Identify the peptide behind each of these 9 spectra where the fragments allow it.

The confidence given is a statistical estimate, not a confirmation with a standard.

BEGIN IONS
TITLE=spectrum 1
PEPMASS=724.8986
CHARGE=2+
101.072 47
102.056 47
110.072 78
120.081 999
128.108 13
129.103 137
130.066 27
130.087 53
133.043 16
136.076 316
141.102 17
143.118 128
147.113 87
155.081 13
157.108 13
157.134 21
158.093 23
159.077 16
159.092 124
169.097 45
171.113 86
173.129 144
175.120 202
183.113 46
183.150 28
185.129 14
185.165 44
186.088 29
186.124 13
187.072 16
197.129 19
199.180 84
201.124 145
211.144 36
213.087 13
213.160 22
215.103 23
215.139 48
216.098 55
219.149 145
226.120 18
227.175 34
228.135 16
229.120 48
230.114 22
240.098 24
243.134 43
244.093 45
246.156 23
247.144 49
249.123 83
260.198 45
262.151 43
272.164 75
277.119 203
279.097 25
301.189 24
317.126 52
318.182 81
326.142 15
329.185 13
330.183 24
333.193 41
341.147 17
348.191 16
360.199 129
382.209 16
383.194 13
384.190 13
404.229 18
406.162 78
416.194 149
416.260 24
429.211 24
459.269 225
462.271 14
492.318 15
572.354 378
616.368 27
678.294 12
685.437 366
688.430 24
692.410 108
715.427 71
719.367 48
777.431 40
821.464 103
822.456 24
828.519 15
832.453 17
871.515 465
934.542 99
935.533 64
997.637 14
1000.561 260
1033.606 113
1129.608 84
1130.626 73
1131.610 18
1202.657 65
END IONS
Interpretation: GLFEEWLIVNAR selected as M+2 - highly likely, 90%
Elemental formula: C68H103N17O18
Theoretical neutral mass: 1445.7667 Da
Bonds covered: 10 of 11
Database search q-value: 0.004
From protein: NOT1 (Tb10.70.6450, Q38C90)
Precursor neutral mass: 1447.783 Da (M+2 peak)
Order not fixed by the main ion series: G1-L2
Assignments: F immonium 120.081 | y7 871.515 | y5 572.354 | y6 685.437 | y8 1000.561 | y4 459.269 | internal-FE 277.119 | y1 175.120 | y3 360.199 | a2 143.118 | W immonium 159.092 | b2 171.113 | y9 1129.608 | internal-LI-CO 199.180 | internal-FE-CO 249.123 | b3 318.182 | internal-FEE 406.162 | E immonium 102.056 | internal-IV-CO 185.165 | internal-LI 227.175 | internal-NA 186.088 | b4-H2O 429.211 | y2 246.156 | y1-NH3 158.093 | internal-IV 213.160 | y1-H2O 157.108

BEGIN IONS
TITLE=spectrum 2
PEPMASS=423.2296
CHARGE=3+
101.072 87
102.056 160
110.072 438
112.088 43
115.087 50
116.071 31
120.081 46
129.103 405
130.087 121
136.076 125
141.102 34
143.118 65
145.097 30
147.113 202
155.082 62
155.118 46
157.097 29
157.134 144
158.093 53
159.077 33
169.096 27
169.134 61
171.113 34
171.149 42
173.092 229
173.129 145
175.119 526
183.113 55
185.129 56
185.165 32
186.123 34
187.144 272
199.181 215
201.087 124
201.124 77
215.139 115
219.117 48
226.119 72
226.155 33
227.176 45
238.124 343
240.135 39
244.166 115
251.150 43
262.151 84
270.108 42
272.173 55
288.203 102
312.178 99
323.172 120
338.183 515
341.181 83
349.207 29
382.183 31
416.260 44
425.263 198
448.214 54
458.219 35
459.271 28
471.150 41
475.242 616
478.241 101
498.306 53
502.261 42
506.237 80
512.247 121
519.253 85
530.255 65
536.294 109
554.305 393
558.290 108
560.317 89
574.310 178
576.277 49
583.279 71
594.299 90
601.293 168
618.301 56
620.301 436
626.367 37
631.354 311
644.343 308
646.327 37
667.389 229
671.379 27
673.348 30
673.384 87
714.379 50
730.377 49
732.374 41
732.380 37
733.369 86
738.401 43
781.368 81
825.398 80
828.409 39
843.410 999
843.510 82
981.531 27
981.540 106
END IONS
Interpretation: KGS(fo)QTAIELHR - about even, 60% or KGSQT(fo)AIELHR - less likely, 25%
From protein: ATP-dependent 6-phosphofructokinase (pfk, O15648)
Precursor neutral mass: 1266.667 Da
Assignments (first sequence): y1 175.119 | H immonium 110.072 | y4 554.305 | y5 667.389 | y3 425.263 | b6 601.293 | E immonium 102.056 | b5-H2O 512.247 | y4-H2O 536.294 | y2 312.178 | Q immonium 101.072 | b6-H2O 583.279 | b5 530.255 | y1-NH3 158.093 | b7 714.379 | R-NH3 immonium 112.088 | a5 502.261 | b2 186.123 | b2-NH3 169.096

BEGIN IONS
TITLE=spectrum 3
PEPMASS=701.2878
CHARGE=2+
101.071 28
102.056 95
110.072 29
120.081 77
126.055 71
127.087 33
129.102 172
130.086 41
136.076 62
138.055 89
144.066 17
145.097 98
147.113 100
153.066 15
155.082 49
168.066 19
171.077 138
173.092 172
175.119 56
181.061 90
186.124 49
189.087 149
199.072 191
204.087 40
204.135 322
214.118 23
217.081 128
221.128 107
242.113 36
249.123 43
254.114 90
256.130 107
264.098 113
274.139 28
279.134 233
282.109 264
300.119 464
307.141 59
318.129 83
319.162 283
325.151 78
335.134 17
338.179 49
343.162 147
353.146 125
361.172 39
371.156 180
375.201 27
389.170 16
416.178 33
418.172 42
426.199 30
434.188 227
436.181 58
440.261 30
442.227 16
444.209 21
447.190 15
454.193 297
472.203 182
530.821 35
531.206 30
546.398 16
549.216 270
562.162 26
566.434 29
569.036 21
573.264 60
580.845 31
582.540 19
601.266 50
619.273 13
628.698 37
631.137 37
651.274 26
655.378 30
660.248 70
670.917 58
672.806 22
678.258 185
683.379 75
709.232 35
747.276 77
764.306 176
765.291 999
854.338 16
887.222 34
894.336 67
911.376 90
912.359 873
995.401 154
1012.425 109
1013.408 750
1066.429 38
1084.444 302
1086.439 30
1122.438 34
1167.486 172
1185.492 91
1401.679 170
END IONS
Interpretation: ESTATFSQ(deam)DDDGK - almost certain, 99%
Elemental formula: C56H84N14O28
Theoretical neutral mass: 1400.5579 Da
Bonds covered: 11 of 12
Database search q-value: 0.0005
Precursor neutral mass: 1400.561 Da
Order not fixed by the main ion series: E1-S2
Assignments: y7 765.291 | y8 912.359 | y9 1013.408 | b3-H2O 300.119 | y2 204.135 | y10 1084.444 | y3 319.162 | y5 549.216 | y4 434.188 | b2-H2O 199.072 | y6 678.258 | b5-H2O 472.203 | b4-H2O 371.156 | y1-H2O 129.102 | internal-TA 173.092 | y11-H2O 1167.486 | y9-H2O 995.401 | a2 189.087 | b2 217.081 | internal-TAT-H2O 256.130 | internal-TF-CO 221.128 | y1 147.113 | internal-TA-CO 145.097 | a1 102.056 | y11 1185.492 | b3 318.129 | y7-H2O 747.276 | F immonium 120.081 | y6-H2O 660.248 | internal-TA-H2O 155.082 | y2-H2O 186.124 | internal-TF 249.123 | y1-NH3 130.086 | a4 361.172 | y10-H2O 1066.429 | y4-H2O 416.178 | y5-H2O 531.206 | internal-TAT 274.139 | b4 389.170 | b6-H2O 619.273

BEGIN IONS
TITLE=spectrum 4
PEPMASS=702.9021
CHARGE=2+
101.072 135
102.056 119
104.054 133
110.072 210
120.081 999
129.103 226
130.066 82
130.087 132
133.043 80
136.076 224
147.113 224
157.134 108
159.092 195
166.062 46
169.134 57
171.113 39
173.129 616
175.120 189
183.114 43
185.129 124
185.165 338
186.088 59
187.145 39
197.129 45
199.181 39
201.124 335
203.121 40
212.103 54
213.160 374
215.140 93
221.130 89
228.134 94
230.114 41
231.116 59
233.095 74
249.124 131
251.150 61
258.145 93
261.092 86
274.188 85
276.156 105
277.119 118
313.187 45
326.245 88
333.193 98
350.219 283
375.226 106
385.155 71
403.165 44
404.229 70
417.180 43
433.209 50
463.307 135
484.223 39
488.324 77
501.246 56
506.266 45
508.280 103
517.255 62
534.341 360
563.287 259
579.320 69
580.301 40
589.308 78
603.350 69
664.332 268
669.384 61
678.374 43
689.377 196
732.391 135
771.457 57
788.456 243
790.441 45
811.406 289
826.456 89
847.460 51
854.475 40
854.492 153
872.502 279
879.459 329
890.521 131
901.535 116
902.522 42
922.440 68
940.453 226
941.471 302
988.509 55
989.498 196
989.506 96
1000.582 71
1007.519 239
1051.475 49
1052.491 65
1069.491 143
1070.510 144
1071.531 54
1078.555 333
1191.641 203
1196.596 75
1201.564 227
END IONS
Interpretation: LVLAQFEDTLVR selected as M+1 - almost certain, 99%
Elemental formula: C64H106N16O19
Theoretical neutral mass: 1402.7820 Da
Bonds covered: 9 of 11
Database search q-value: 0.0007
From protein: Probable calcium-transporting ATPase (TBA1, P35315)
Precursor neutral mass: 1403.790 Da (M+1 peak)
Order not fixed by the main ion series: L1-V2, T9-L10
Assignments: F immonium 120.081 | b2 213.160 | a2 185.165 | y9 1078.555 | y7 879.459 | y8 1007.519 | y10 1191.641 | y1 175.120 | Q immonium 101.072 | y6 732.391 | E immonium 102.056 | y8-H2O 989.506 | b3 326.245 | y2 274.188 | y4 488.324 | y5 603.350 | internal-LAQ 313.187

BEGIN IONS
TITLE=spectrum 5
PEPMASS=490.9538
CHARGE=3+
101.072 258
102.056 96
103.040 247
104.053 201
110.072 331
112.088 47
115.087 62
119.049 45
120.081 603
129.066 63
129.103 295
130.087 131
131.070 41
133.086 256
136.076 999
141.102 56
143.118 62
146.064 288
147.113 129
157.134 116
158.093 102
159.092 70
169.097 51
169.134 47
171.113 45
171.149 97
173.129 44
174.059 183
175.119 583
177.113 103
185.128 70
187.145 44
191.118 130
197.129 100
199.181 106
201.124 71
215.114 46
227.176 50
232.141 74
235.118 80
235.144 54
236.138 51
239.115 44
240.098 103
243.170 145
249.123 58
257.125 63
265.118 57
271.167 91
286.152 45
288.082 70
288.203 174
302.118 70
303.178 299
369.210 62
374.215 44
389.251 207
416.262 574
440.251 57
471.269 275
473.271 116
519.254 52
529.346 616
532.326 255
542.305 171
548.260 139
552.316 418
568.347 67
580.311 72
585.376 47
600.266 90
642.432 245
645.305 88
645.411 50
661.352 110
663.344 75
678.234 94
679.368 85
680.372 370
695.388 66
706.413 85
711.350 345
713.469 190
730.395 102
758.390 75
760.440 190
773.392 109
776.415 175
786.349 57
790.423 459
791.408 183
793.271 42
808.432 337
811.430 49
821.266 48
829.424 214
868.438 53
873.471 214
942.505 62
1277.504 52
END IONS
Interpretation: SC(cam)K(me)PGTIAIILAGR - more likely than not, 80% or another sequence or form - less likely, 20%
Precursor neutral mass: 1469.840 Da
Assignments: y5 529.346 | y1 175.119 | y4 416.262 | y3 303.178 | y6 642.432 | b8 829.424 | y7 713.469 | a7 730.395 | y1-NH3 158.093 | b6 645.305 | b4-H2O++ 235.118 | b7 758.390 | y2 232.141 | b9 942.505 | internal-PGTIA 440.251 | R-NH3 immonium 112.088 | y2-NH3 215.114 | y3-NH3 286.152

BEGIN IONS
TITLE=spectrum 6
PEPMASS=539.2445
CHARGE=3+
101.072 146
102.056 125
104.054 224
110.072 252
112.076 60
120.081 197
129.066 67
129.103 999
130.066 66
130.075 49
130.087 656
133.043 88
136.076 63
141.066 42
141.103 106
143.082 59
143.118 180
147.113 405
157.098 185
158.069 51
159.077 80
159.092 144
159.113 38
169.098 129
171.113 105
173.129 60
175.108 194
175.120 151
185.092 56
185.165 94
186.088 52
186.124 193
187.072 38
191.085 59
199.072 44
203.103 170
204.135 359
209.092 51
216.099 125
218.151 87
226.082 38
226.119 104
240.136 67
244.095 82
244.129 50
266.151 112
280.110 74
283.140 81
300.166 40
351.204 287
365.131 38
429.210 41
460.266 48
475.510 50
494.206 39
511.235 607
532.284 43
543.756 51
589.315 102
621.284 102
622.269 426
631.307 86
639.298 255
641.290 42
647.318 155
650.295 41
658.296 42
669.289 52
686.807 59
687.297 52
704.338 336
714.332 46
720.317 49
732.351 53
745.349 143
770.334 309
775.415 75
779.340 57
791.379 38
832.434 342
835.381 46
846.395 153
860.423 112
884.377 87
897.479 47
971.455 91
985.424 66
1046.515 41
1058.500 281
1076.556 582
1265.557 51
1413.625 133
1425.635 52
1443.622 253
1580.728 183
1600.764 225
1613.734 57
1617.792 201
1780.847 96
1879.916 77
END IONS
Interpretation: TTNK(cam)ETNMQC(cam)FGK - more likely than not, 65% or TTNKE(cam)TNMQC(cam)FGK - less likely, 10% or another sequence or form - less likely, 25%
Precursor neutral mass: 1614.712 Da
Assignments (first sequence): y1-H2O 129.103 | y1-NH3 130.087 | y4 511.235 | y5-NH3 622.269 | y1 147.113 | y2 204.135 | y6 770.334 | y3 351.204 | y5 639.298 | M immonium 104.054 | F immonium 120.081 | a2 175.108 | y2-H2O 186.124 | b2 203.103 | b7 846.395 | Q immonium 101.072 | y11 1413.625 | E immonium 102.056 | C(cam) immonium 133.043 | y7 884.377 | b5 631.307 | y8 985.424 | b2-H2O 185.092 | b6 732.351 | y10-H2O++ 641.290 | internal-NK(cam)E 429.210 | y10++ 650.295 | y4-NH3 494.206 | internal-C(cam)FG 365.131

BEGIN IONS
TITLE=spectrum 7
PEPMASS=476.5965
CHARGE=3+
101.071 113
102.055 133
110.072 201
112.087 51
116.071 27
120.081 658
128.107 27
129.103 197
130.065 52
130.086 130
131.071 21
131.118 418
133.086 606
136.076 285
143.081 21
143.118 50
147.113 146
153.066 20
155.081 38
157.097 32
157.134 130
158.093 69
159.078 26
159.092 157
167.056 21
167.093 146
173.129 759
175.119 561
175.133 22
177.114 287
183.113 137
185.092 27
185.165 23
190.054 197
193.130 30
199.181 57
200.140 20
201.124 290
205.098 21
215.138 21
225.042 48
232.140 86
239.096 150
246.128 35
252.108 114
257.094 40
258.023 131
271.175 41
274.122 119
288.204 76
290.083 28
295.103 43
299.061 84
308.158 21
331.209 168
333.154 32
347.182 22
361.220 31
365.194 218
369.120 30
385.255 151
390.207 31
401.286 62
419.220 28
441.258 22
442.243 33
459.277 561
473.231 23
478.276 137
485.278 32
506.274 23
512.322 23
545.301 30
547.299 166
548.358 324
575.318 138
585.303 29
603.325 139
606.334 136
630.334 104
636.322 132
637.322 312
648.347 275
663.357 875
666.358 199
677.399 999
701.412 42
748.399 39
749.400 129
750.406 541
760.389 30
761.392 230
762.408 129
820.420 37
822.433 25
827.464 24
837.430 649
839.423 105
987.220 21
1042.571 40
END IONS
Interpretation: H(cam)GLLSTVGFQVGR - about even, 40% or (cam)-HGLLSTVGFQVGR - less likely, 35% or another sequence or form - less likely, 25%
Precursor neutral mass: 1426.768 Da
Assignments (first sequence): y6 663.357 | F immonium 120.081 | y1 175.119 | b6-H2O 648.347 | b3 365.194 | H immonium 110.072 | b6 666.358 | y3 331.209 | b5-H2O 547.299 | a1 167.093 | b4 478.276 | y5 606.334 | b2 252.108 | Q immonium 101.071 | y2 232.140 | y1-NH3 158.093 | R-NH3 immonium 112.087 | y4-NH3 442.243 | internal-GFQ 333.154 | y4-H2O 441.258 | b3-H2O 347.182

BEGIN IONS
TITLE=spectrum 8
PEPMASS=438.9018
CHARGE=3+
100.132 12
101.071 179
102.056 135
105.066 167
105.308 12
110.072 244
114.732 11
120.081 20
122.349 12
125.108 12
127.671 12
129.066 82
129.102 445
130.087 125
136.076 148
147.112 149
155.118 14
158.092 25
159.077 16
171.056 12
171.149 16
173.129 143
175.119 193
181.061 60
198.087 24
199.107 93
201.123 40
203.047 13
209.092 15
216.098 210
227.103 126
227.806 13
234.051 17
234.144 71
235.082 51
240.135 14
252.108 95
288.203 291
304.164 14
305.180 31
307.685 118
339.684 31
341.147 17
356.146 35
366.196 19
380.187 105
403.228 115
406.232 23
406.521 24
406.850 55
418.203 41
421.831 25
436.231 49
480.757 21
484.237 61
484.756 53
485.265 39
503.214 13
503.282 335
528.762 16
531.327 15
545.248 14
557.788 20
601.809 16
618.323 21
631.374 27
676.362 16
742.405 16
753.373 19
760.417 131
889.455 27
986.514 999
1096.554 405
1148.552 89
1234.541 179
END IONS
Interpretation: LSQPEEKPTASK - more likely than not, 75% or another sequence or form - less likely, 25%
Precursor neutral mass: 1313.684 Da
Assignments: y9 986.514 | y1-H2O 129.102 | y10-H2O 1096.554 | y5 503.282 | internal-SQ 216.098 | Q immonium 101.071 | y1 147.112 | a2 173.129 | E immonium 102.056 | y7 760.417 | internal-PE 227.103 | y1-NH3 130.087 | internal-PT 199.107 | y2 234.144 | internal-PEEK 484.237 | y9-H2O++ 484.756 | y8-H2O++ 436.231 | b2 201.123 | y5-H2O 485.265 | internal-PEE 356.146 | y3 305.180 | y8 889.455 | y6 631.374 | internal-SQ-H2O 198.087 | y4 406.232 | y10++ 557.788 | internal-AS 159.077 | y7-H2O 742.405 | internal-PE-H2O 209.092

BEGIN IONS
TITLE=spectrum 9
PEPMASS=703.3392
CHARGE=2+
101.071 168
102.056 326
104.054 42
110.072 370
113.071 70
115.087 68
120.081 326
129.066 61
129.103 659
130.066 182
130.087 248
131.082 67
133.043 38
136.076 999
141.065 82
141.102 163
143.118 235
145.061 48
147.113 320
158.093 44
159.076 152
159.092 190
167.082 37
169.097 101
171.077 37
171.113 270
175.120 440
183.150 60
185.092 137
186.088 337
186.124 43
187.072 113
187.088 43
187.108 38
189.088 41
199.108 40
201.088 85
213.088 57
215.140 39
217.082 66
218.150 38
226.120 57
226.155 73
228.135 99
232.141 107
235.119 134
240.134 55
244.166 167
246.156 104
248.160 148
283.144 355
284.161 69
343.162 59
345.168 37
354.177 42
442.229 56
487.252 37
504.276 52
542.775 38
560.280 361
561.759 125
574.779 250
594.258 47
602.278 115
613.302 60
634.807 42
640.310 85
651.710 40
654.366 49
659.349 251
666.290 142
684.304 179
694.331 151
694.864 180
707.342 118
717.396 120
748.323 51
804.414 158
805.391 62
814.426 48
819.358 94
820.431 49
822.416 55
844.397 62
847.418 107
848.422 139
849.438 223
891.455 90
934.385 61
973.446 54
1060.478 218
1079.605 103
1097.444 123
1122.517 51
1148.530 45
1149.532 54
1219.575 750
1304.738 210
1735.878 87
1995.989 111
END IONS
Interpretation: ANAPC(cam)ALLEGM(ox)NK selected as M+1 - almost certain, 99%
Elemental formula: C57H97N17O20S2
Theoretical neutral mass: 1403.6537 Da
Bonds covered: 8 of 12
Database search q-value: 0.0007
From protein: Ribonuclease L inhibitor, putative (Tb10.70.6290, Q38C78)
Precursor neutral mass: 1404.664 Da (M+1 peak)
Order not fixed by the main ion series: A1-N2, E9-N12
Assignments: y11 1219.575 | y1-H2O 129.103 | b2 186.088 | E immonium 102.056 | y1 147.113 | y10++ 574.779 | y1-NH3 130.087 | precursor-NH3++ 694.331 | y6 707.342 | y8 891.455 | y10 isotope 1149.532 | y7 820.431 | y5 594.258 | y10 1148.530 | a2 158.093 | b4 354.177 | M immonium 104.054 | y10-CH4SO++ 542.775 | C(cam) immonium 133.043 | y6-H2O++ 345.168

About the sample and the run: Sample species: Trypanosoma brucei. Proteins were cut into peptides with trypsin. Instrument: Q Exactive. Fragments with a clear isotope pattern were recalculated as singly charged ions.